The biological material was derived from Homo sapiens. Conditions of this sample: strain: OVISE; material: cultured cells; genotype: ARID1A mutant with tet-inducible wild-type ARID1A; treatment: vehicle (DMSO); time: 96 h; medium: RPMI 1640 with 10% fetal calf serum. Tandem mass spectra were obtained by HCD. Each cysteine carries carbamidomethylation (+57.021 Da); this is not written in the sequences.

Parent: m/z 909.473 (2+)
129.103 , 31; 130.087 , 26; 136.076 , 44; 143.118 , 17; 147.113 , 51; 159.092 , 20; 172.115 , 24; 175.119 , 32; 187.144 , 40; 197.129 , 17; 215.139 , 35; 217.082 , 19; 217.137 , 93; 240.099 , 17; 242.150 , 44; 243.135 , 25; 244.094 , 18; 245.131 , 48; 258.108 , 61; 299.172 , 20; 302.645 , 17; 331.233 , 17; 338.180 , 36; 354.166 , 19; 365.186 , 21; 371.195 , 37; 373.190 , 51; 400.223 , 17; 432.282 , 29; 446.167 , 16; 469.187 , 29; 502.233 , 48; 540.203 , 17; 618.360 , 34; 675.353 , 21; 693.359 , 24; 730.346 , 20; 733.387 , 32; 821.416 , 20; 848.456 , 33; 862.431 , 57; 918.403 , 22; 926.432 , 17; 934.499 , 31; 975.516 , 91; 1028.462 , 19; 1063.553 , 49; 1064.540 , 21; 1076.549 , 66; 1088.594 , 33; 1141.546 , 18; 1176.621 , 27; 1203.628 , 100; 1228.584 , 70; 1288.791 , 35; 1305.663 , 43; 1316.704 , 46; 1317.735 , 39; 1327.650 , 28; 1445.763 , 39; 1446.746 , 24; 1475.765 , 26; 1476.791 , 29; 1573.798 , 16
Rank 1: MLQEIDILEDWTAIK, probability 99%
Mods: none | Chemical formula: C82H132N18O26S | Theoretical neutral mass: 1816.9281 Da | Matched intensity: 42% | Protein: Breast cancer metastasis-suppressor 1 (BRMS1, Q9HCU9) | Organism: Homo sapiens | Precursor neutral mass: 1816.931 Da | Order taken from the database: M1-L2, A13-I14
Peak labels:
129.103 , 31 = y1-H2O+; 130.087 , 26 = y1-NH3+; 136.076 , 44 = n/a; 143.118 , 17 = n/a; 147.113 , 51 = y1+; 159.092 , 20 = imm(W); 172.115 , 24 = n/a; 175.119 , 32 = n/a; 187.144 , 40 = n/a; 197.129 , 17 = n/a; 215.139 , 35 = n/a; 217.082 , 19 = n/a; 217.137 , 93 = a2+; 240.099 , 17 = n/a; 242.150 , 44 = n/a; 243.135 , 25 = n/a; 244.094 , 18 = n/a; 245.131 , 48 = b2+; 258.108 , 61 = n/a; 299.172 , 20 = n/a; 302.645 , 17 = n/a; 331.233 , 17 = y3+; 338.180 , 36 = n/a; 354.166 , 19 = n/a; 365.186 , 21 = n/a; 371.195 , 37 = LQE internal; 373.190 , 51 = b3+; 400.223 , 17 = n/a; 432.282 , 29 = y4+; 446.167 , 16 = n/a; 469.187 , 29 = n/a; 502.233 , 48 = b4+; 540.203 , 17 = n/a; 618.360 , 34 = y5+; 675.353 , 21 = n/a; 693.359 , 24 = n/a; 730.346 , 20 = b6+; 733.387 , 32 = y6+; 821.416 , 20 = n/a; 848.456 , 33 = n/a; 862.431 , 57 = y7+; 918.403 , 22 = n/a; 926.432 , 17 = n/a; 934.499 , 31 = n/a; 975.516 , 91 = y8+; 1028.462 , 19 = n/a; 1063.553 , 49 = n/a; 1064.540 , 21 = n/a; 1076.549 , 66 = n/a; 1088.594 , 33 = y9+; 1141.546 , 18 = n/a; 1176.621 , 27 = n/a; 1203.628 , 100 = y10+; 1228.584 , 70 = n/a; 1288.791 , 35 = n/a; 1305.663 , 43 = n/a; 1316.704 , 46 = y11+; 1317.735 , 39 = n/a; 1327.650 , 28 = n/a; 1445.763 , 39 = y12+; 1446.746 , 24 = n/a; 1475.765 , 26 = n/a; 1476.791 , 29 = n/a; 1573.798 , 16 = y13+